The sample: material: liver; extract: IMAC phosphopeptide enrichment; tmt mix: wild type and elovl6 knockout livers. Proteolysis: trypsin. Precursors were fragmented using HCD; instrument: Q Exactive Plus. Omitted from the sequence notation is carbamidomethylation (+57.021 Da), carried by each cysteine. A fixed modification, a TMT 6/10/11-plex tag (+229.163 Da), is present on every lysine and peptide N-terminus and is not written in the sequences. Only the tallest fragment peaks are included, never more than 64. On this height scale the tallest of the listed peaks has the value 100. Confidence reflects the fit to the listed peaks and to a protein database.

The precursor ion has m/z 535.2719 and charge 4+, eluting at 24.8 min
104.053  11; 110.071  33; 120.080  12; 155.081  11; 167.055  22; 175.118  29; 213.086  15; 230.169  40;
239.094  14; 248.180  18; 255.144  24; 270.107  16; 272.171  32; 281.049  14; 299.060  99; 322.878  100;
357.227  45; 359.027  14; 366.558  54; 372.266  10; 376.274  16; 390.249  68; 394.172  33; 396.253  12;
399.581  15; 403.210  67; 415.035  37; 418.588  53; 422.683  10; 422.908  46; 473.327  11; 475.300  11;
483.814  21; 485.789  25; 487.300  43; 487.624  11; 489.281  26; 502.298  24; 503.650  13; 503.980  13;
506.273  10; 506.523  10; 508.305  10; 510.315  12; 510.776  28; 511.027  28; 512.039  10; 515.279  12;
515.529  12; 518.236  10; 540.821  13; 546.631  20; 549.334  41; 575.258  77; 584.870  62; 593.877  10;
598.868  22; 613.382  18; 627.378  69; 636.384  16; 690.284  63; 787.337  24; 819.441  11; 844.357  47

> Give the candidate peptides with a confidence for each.
* KRPGS[Phospho]MVGPDGDMPR - very high, 99%

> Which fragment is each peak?
575.258 -> y5 | 627.378 -> b8-H3PO4^2 | 403.210 -> y3 | 690.284 -> y6 | 844.357 -> y8 | 549.334 -> b6-H3PO4^2 | 230.169 -> cleaved tag | 394.172 -> y7^2 | 272.171 -> y2 | 175.118 -> y1 | 511.027 -> precursor-H3PO4^4 iso1 | 510.776 -> precursor-H3PO4^4 | 255.144 -> y2-NH3 | 787.337 -> y7 | 598.868 -> b7-H3PO4^2 | 483.814 -> b5-H3PO4^2 | 270.107 -> GPD internal | 104.053 -> imm M | 819.441 -> b12-H3PO4^2 | 372.266 -> b2^2 | 518.236 -> y4 | 422.683 -> y8^2

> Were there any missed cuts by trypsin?
Total missed: 1 (after K1).

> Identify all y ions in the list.
y1, y2, y3, y4, y5, y6, y7 and y8.